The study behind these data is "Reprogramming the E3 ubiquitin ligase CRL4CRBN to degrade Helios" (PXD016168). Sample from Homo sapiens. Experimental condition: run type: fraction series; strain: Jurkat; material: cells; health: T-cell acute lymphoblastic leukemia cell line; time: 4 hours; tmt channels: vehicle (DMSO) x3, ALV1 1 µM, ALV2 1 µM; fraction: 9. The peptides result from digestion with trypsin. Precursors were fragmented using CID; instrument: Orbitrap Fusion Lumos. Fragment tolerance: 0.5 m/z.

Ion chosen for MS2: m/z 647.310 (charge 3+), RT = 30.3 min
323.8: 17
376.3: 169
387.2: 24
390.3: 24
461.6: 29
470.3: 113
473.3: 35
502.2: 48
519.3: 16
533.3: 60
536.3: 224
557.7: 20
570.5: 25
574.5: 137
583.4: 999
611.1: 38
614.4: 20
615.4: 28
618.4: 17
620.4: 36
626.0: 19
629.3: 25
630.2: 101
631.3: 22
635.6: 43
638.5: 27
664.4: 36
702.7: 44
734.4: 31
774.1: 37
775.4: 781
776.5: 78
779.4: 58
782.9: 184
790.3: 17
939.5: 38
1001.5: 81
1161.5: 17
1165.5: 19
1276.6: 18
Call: [TMT6plex]-SSELEPEC[Carbamidomethyl]DQC[Carbamidomethyl]K[TMT6plex] (99%)
Calculated monoisotopic mass: 1938.9069 Da; Matched intensity: 84%; Bond coverage: 7 of 11; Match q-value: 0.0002; Neutral mass: 1938.908 Da; Stretches of unproven order: S1-E3, L4-E5, P6-E7
What each peak is: y1 (376.3); y2 (536.3); y3 (664.4); y4 (779.4); y4^2+ (390.3); y5 (939.5); y5^2+ (470.3); y7 (1165.5); y7^2+ (583.4); b3 (533.3); b5 (775.4); b7 (1001.5); b8 (1161.5); b9 (1276.6); b11^2+ (782.9); y7-H2O^2+ (574.5); b9-H2O^2+ or b9-NH3^2+ (630.2); b5 isotope (776.5)